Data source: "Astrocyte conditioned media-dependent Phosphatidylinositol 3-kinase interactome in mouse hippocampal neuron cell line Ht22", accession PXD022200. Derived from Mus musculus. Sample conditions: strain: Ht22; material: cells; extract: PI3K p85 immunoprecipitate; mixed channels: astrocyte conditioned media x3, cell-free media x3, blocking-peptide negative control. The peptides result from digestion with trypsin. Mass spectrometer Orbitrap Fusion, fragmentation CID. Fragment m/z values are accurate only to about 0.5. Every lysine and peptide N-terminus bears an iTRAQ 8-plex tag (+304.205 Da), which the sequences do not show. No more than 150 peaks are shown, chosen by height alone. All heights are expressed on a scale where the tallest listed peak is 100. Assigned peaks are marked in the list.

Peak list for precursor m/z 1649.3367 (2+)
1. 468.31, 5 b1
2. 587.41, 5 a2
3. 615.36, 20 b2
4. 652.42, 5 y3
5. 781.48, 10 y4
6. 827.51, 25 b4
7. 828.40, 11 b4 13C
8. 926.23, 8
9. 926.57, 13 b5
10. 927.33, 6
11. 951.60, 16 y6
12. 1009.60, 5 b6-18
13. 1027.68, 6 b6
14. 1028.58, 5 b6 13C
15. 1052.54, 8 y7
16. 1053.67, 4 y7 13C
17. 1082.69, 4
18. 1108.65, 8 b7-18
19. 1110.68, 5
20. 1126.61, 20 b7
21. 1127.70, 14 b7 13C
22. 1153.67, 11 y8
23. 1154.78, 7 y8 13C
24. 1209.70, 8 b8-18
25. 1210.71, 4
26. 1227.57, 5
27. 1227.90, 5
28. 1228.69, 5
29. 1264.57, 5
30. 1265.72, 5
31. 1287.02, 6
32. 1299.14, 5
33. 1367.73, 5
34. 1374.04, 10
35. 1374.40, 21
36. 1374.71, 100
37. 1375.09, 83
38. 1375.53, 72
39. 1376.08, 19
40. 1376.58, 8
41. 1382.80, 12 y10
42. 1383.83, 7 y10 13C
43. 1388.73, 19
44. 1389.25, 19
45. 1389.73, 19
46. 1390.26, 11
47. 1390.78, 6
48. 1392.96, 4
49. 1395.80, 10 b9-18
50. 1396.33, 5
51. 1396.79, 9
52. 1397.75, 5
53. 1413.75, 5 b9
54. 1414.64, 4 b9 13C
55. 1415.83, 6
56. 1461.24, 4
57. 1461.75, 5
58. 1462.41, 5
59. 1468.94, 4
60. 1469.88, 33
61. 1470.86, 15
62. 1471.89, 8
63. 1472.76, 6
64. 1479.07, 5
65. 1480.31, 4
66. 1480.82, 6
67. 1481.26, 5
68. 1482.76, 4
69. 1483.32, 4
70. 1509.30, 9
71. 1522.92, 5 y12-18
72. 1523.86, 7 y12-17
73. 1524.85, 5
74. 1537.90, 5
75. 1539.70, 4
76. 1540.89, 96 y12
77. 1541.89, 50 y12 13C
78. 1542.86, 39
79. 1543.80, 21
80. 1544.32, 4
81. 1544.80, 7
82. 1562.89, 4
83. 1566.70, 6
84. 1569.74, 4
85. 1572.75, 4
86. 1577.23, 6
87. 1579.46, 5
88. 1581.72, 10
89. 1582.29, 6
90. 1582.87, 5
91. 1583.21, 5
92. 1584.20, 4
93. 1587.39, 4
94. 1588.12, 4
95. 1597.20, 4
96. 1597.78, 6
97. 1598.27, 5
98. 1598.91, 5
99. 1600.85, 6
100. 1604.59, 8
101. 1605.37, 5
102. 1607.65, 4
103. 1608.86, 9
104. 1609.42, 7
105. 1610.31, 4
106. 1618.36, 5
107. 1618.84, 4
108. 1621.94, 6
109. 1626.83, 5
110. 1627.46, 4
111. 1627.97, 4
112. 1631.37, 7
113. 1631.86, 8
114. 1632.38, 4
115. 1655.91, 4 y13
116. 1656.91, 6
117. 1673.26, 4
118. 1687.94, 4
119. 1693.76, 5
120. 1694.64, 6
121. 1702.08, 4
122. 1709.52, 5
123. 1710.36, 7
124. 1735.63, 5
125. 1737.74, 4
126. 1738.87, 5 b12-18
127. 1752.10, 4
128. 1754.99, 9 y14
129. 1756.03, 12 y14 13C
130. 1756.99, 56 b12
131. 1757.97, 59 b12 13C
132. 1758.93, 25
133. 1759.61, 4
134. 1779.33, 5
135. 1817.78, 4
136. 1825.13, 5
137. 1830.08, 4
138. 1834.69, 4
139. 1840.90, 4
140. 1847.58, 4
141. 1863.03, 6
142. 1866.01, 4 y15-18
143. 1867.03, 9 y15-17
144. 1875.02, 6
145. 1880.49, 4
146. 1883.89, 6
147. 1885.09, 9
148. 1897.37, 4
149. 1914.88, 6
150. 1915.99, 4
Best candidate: YFPDVTVTWEVDGTTQTTGIENSK isolated at M+1 (0.80) / YFPDVTVTWEVDGTTQ(deam)TTGIENSK (0.10)